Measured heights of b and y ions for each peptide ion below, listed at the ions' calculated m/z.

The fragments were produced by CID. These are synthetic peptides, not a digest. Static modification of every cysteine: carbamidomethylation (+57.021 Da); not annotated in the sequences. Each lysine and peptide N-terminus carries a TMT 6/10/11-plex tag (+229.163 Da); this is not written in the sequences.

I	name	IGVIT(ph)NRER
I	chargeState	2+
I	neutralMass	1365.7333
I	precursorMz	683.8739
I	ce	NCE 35
| ProductMz | rel_int | Annotation |
| :--- | :--- | :--- |
| 304.162 | 12.0 | y2 |
| 343.254 | 57.0 | b1 |
| 378.163 | 4.0 | y5++ |
| 400.276 | 40.0 | b2 |
| 434.705 | 2.0 | y6++ |
| 460.263 | 7.0 | y3 |
| 484.240 | 7.0 | y7++ |
| 499.344 | 64.0 | b3 |
| 512.750 | 10.0 | y8++ |
| 532.297 | 11.0 | b7++ |
| 574.306 | 80.0 | y4 |
| 596.818 | 17.0 | b8++ |
| 612.428 | 100.0 | b4 |
| 755.320 | 29.0 | y5 |
| 793.442 | 5.0 | b5 |
| 868.404 | 25.0 | y6 |
| 907.485 | 6.0 | b6 |
| 967.472 | 8.0 | y7 |
| 1024.494 | 46.0 | y8 |
| 1063.586 | 10.0 | b7 |
| 1192.629 | 41.0 | b8 |

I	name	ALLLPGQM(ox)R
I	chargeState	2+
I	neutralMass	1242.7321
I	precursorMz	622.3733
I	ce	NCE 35
| ProductMz | rel_int | Annotation |
| :--- | :--- | :--- |
| 301.207 | 25.0 | b1 |
| 414.291 | 25.0 | b2 |
| 527.375 | 75.0 | b3 |
| 604.287 | 50.0 | y5 |
| 640.460 | 100.0 | b4 |

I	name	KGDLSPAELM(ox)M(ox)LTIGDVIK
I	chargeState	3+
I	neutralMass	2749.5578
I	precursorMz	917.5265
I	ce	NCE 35
| ProductMz | rel_int | Annotation |
| :--- | :--- | :--- |
| 376.276 | 18.0 | y1 |
| 380.242 | 8.0 | b3++ |
| 480.300 | 3.0 | b5++ |
| 489.360 | 19.0 | y2 |
| 564.345 | 4.0 | b7++ |
| 587.428 | 3.0 | b1 |
| 588.428 | 22.0 | y3 |
| 628.866 | 11.0 | b8++ |
| 685.408 | 21.0 | b9++ |
| 691.385 | 2.0 | y10++ |
| 703.455 | 16.0 | y4 |
| 747.927 | 1.0 | y11++ |
| 758.926 | 16.0 | b10++ |
| 759.477 | 25.0 | b3 |
| 760.477 | 100.0 | y5 |
| 832.444 | 18.0 | b11++ |
| 847.967 | 2.0 | y13++ |
| 872.561 | 6.0 | b4 |
| 873.561 | 30.0 | y6 |
| 888.986 | 43.0 | b12++ |
| 896.494 | 75.0 | y14++ |
| 939.509 | 30.0 | b13++ |
| 959.593 | 12.0 | b5 |
| 974.608 | 36.0 | y7 |
| 996.052 | 35.0 | b14++ |
| 1024.562 | 17.0 | b15++ |
| 1082.576 | 25.0 | y18++ |
| 1087.692 | 12.0 | y8 |
| 1127.682 | 4.0 | b7 |
| 1131.610 | 28.0 | b17++ |
| 1188.152 | 27.0 | b18++ |
| 1234.728 | 6.0 | y9 |
| 1256.725 | 10.0 | b8 |
| 1369.809 | 6.0 | b9 |
| 1381.763 | 2.0 | y10 |
| 1494.847 | 1.0 | y11 |
| 1516.844 | 2.0 | b10 |

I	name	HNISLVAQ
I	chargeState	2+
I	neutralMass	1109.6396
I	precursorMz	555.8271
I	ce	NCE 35
| ProductMz | rel_int | Annotation |
| :--- | :--- | :--- |
| 218.114 | 29.0 | y2 |
| 317.182 | 7.0 | y3 |
| 341.198 | 5.0 | b4++ |
| 367.229 | 2.0 | b1 |
| 397.740 | 34.0 | b5++ |
| 430.266 | 3.0 | y4 |
| 447.274 | 72.0 | b6++ |
| 481.272 | 5.0 | b2 |
| 482.793 | 100.0 | b7++ |
| 517.298 | 9.0 | y5 |
| 594.356 | 12.0 | b3 |
| 630.382 | 1.0 | y6 |
| 681.388 | 6.0 | b4 |
| 744.425 | 1.0 | y7 |
| 794.472 | 27.0 | b5 |
| 893.541 | 79.0 | b6 |
| 964.578 | 46.0 | b7 |

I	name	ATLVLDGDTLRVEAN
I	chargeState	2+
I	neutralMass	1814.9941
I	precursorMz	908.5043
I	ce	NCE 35
| ProductMz | rel_int | Annotation |
| :--- | :--- | :--- |
| 301.207 | 4.0 | b1 |
| 402.255 | 7.0 | b2 |
| 487.749 | 3.0 | y9++ |
| 515.339 | 15.0 | b3 |
| 588.310 | 1.0 | y5 |
| 614.407 | 21.0 | b4 |
| 692.904 | 8.0 | b11++ |
| 701.394 | 2.0 | y6 |
| 727.492 | 12.0 | b5 |
| 742.438 | 6.0 | b12++ |
| 758.404 | 1.0 | y14++ |
| 802.442 | 23.0 | y7 |
| 806.959 | 36.0 | b13++ |
| 842.518 | 100.0 | b6 |
| 917.469 | 1.0 | y8 |
| 974.490 | 39.0 | y9 |
| 1014.567 | 36.0 | b8 |
| 1089.517 | 7.0 | y10 |
| 1115.615 | 3.0 | b9 |
| 1202.601 | 10.0 | y11 |
| 1228.699 | 2.0 | b10 |
| 1301.670 | 6.0 | y12 |
| 1384.800 | 1.0 | b11 |
| 1414.754 | 3.0 | y13 |
| 1515.801 | 3.0 | y14 |

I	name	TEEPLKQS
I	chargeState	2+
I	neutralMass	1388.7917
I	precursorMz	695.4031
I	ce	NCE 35
| ProductMz | rel_int | Annotation |
| :--- | :--- | :--- |
| 331.218 | 13.0 | b1 |
| 401.255 | 3.0 | y5++ |
| 460.260 | 33.0 | b2 |
| 465.777 | 2.0 | y6++ |
| 530.298 | 10.0 | y7++ |
| 578.853 | 73.0 | b6++ |
| 589.303 | 63.0 | b3 |
| 591.366 | 16.0 | y3 |
| 642.882 | 100.0 | b7++ |
| 686.356 | 96.0 | b4 |
| 704.450 | 3.0 | y4 |
| 799.440 | 10.0 | b5 |
| 801.503 | 81.0 | y5 |
| 930.546 | 26.0 | y6 |
| 1059.588 | 18.0 | y7 |
| 1156.698 | 3.0 | b6 |

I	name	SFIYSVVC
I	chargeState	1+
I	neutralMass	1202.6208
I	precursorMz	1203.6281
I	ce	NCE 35
| ProductMz | rel_int | Annotation |
| :--- | :--- | :--- |
| 464.217 | 8.0 | y4 |
| 577.355 | 20.0 | b3 |
| 740.365 | 29.0 | y6 |
| 827.450 | 40.0 | b5 |
| 887.433 | 1.0 | y7 |
| 926.518 | 67.0 | b6 |
| 1025.587 | 100.0 | b7 |

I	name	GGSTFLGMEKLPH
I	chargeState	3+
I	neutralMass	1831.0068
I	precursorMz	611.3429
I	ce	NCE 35
| ProductMz | rel_int | Annotation |
| :--- | :--- | :--- |
| 253.130 | 10.0 | y2 |
| 362.239 | 1.0 | y4++ |
| 366.214 | 1.0 | y3 |
| 426.761 | 1.0 | y5++ |
| 492.281 | 2.0 | y6++ |
| 520.792 | 3.0 | y7++ |
| 532.293 | 2.0 | b4 |
| 577.334 | 6.0 | y8++ |
| 650.868 | 1.0 | y9++ |
| 679.361 | 7.0 | b5 |
| 723.471 | 2.0 | y4 |
| 733.908 | 32.0 | b10++ |
| 744.908 | 1.0 | y11++ |
| 790.450 | 100.0 | b11++ |
| 792.445 | 6.0 | b6 |
| 838.976 | 8.0 | b12++ |
| 849.467 | 7.0 | b7 |
| 852.514 | 3.0 | y5 |
| 980.507 | 1.0 | b8 |
| 1040.576 | 1.0 | y7 |
| 1109.550 | 1.0 | b9 |

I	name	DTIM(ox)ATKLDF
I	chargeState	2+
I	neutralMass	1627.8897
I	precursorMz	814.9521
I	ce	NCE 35
| ProductMz | rel_int | Annotation |
| :--- | :--- | :--- |
| 345.197 | 7.0 | b1 |
| 446.245 | 5.0 | b2 |
| 559.329 | 8.0 | b3 |
| 618.357 | 7.0 | b7++ |
| 642.857 | 11.0 | y9++ |
| 674.899 | 12.0 | b8++ |
| 706.364 | 3.0 | b4 |
| 732.413 | 100.0 | b9++ |
| 751.455 | 4.0 | y4 |
| 777.401 | 2.0 | b5 |
| 852.503 | 4.0 | y5 |
| 878.449 | 2.0 | b6 |
| 923.540 | 5.0 | y6 |
| 1070.575 | 4.0 | y7 |
| 1183.659 | 2.0 | y8 |
| 1284.707 | 4.0 | y9 |